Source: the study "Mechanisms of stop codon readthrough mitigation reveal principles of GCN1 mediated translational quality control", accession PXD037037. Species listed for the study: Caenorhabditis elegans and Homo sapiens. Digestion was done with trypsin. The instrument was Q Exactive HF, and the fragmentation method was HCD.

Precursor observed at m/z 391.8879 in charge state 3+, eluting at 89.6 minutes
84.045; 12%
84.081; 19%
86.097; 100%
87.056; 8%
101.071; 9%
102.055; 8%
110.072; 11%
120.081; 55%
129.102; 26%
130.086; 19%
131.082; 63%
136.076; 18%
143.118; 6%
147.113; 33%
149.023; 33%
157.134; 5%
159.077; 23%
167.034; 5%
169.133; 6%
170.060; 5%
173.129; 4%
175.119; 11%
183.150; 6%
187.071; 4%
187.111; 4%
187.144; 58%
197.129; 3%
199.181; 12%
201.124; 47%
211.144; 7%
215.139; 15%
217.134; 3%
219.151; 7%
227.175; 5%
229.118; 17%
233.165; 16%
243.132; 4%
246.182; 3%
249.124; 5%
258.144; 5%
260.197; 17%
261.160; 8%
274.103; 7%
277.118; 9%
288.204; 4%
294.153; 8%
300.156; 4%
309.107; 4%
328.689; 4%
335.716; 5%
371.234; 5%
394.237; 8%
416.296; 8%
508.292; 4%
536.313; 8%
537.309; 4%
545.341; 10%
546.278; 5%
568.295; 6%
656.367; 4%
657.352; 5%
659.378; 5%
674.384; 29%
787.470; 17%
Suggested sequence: SADLLEELRK [confident, 98%]
Calculated mass: 1172.6401 Da | Error: +1.5 ppm | Intensity explained: 45% | Bond coverage: 7 of 9 | From protein: Rootletin-like coiled-coil domain-containing protein (lfi-1, A0A5E4LWV7) | Species: Caenorhabditis elegans
Marked peaks: immonium E-18 (84.045) | immonium K-17 (84.081) | immonium L/I (86.097) | immonium E (102.055) | y(1)-18 (129.102) | y(1)-17 (130.086) | a(2) (131.082) | y(1) (147.113) | b(2) (159.077) | b(3) (274.103) | int(ADL) (300.156) | y(5)-18^2 (328.689) | y(6)^2 (394.237) | y(3) (416.296) | y(8)^2 (508.292) | y(4) (545.341) | y(5)-18 (656.367) | y(5)-17 (657.352) | y(5) (674.384) | y(6) (787.470)